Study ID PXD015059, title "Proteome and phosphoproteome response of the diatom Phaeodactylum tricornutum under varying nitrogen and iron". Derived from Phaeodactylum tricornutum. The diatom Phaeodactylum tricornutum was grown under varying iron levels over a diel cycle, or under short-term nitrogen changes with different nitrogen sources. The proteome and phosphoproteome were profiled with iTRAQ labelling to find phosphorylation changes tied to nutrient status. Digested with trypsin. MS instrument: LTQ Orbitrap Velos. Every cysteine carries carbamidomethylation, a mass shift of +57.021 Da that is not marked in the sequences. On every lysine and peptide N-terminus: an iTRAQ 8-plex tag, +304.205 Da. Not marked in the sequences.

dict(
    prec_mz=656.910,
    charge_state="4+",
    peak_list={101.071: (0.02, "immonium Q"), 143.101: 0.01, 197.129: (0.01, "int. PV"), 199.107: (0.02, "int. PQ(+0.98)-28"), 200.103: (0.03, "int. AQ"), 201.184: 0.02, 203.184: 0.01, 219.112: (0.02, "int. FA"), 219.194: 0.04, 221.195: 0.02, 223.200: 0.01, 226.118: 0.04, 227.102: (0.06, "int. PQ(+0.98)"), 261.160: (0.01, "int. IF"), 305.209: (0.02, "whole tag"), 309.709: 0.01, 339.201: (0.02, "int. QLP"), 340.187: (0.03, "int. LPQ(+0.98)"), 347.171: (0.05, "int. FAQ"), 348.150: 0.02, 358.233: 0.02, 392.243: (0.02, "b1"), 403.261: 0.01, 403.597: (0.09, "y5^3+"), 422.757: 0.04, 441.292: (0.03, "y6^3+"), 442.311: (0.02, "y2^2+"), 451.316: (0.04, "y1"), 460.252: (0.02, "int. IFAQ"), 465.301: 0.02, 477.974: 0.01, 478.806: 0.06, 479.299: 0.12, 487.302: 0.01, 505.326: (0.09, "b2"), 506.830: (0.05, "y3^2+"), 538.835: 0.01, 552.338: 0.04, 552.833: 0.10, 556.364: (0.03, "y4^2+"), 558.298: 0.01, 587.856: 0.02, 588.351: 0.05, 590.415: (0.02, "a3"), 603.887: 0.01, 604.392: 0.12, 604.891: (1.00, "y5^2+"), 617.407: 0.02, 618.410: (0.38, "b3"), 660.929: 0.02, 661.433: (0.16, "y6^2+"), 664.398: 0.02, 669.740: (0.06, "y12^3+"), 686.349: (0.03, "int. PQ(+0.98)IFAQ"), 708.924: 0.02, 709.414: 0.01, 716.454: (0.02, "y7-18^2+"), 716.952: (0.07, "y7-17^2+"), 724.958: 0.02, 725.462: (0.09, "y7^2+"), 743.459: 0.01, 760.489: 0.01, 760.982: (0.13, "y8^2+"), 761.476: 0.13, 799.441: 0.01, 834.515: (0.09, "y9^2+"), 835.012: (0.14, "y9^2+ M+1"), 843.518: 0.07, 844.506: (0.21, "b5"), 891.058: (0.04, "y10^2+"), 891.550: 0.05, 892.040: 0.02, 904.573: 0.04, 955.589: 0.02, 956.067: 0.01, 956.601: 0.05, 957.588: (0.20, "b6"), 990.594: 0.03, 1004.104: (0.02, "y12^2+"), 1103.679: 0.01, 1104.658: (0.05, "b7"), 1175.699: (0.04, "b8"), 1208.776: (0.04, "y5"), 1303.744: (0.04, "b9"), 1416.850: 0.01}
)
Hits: {"SLLPQ(+0.98)IFAQLPVEKK": "very strong"}
PTMs: deamidation on Q5 | Molecular formula: C102[13C]21H206N27[15N]3O31 | Theoretical neutral mass: 2623.6081 Da | Share of listed intensity explained: 71% | Bond coverage: 13 of 14 | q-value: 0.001 | Protein: ABC transporter domain-containing protein (PHATRDRAFT_27838, B7G0T6) | Protein positions: 112-126 | Taxon: Phaeodactylum tricornutum